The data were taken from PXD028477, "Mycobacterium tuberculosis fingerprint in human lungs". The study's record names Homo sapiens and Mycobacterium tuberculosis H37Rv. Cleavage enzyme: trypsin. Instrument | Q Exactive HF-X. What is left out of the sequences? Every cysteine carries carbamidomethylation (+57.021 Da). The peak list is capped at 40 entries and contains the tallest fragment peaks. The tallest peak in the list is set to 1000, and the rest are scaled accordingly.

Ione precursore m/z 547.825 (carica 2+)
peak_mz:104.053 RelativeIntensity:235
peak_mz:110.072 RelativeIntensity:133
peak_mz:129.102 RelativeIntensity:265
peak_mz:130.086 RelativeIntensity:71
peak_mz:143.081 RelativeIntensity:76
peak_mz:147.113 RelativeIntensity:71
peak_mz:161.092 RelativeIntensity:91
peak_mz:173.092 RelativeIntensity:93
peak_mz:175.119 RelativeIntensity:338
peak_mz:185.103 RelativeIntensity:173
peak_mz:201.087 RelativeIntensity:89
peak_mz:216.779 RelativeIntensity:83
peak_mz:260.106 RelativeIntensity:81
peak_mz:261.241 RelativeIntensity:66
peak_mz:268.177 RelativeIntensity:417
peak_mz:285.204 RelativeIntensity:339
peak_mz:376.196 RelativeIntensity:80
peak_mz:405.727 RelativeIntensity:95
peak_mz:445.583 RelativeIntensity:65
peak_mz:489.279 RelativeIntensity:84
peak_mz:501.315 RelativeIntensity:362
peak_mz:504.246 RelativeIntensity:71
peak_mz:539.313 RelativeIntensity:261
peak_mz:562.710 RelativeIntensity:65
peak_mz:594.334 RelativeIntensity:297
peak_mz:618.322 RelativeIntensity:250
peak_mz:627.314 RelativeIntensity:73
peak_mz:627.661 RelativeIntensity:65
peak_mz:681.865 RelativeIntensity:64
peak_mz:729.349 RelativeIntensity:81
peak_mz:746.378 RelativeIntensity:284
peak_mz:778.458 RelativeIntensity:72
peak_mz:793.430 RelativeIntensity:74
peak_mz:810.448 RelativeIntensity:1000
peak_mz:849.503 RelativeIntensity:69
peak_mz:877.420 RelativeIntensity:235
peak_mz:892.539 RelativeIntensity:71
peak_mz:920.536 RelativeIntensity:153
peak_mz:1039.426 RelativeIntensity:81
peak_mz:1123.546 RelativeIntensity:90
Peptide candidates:
1) KRPPDLAAAR: 0.99
Mods: none | Calculated mass: 1093.6356 Da | Backbone bonds with an ion: 5 of 9 | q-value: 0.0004 | Protein match: ESX-3 secretion system protein EccA3 (eccA3, P9WPI3) | Protein positions: 56-65 | Order not shown by the fragments: K1-R2, P3-D5, L6-A7
What each peak is: 143.08 -> int. AA | 175.12 -> y1 | 268.18 -> b2-NH3 | 285.20 -> b2 | 405.73 -> y8(2+) | 501.32 -> y5 | 539.31 -> prec-NH3(2+) | 594.33 -> b5 | 778.46 -> b7 | 810.45 -> y8 | 849.50 -> b8 | 892.54 -> a9 | 920.54 -> b9